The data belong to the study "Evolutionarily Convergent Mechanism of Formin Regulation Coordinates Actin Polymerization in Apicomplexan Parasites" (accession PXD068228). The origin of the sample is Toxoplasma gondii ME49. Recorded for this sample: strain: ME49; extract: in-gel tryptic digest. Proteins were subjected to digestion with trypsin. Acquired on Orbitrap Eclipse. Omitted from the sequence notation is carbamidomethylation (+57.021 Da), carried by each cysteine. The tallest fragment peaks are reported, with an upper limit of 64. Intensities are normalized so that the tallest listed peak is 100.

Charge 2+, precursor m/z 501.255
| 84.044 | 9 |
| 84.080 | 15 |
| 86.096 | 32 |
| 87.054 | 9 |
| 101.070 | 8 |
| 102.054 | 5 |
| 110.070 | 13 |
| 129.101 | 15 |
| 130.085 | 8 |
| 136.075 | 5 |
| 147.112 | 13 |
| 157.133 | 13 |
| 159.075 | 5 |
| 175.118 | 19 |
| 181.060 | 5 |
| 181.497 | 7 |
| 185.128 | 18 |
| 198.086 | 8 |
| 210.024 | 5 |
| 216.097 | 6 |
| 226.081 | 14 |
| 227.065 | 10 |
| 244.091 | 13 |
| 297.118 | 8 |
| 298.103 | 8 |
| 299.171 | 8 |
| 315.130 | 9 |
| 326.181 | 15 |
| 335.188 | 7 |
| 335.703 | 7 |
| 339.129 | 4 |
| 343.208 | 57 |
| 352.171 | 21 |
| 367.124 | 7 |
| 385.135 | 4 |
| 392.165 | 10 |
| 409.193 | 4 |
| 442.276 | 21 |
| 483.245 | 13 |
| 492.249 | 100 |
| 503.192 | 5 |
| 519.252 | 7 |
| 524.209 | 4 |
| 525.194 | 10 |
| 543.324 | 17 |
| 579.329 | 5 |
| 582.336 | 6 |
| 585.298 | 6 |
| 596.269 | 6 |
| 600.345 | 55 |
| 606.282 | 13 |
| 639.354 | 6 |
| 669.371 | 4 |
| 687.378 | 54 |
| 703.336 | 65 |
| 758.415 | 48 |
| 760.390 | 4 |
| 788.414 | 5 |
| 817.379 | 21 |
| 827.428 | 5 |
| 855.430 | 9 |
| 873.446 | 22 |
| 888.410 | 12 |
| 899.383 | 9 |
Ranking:
  QDASGTVPAR, probability 0.99
Modifications: none
Elemental formula: C40H68N14O16
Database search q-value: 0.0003
Protein: Uncharacterized protein (TGME49_313270, S8G2W7)
Protein positions: 215-224
Organism: Toxoplasma gondii
Measured neutral mass: 1000.495 Da
Fragment annotation:
84.044 Q-NH3 immonium
101.070 a1
159.075 int AS
175.118 y1
216.097 a2
226.081 b2-H2O
227.065 b2-NH3
244.091 b2
297.118 b3-H2O
298.103 b3-NH3
315.130 b3
326.181 y3-NH3
335.188 y7-H2O 2+
343.208 y3
385.135 b4-NH3
442.276 y4
492.249 parent-H2O 2+
543.324 y5
582.336 y6-H2O
600.345 y6
669.371 y7-H2O
687.378 y7
758.415 y8
855.430 y9-H2O
873.446 y9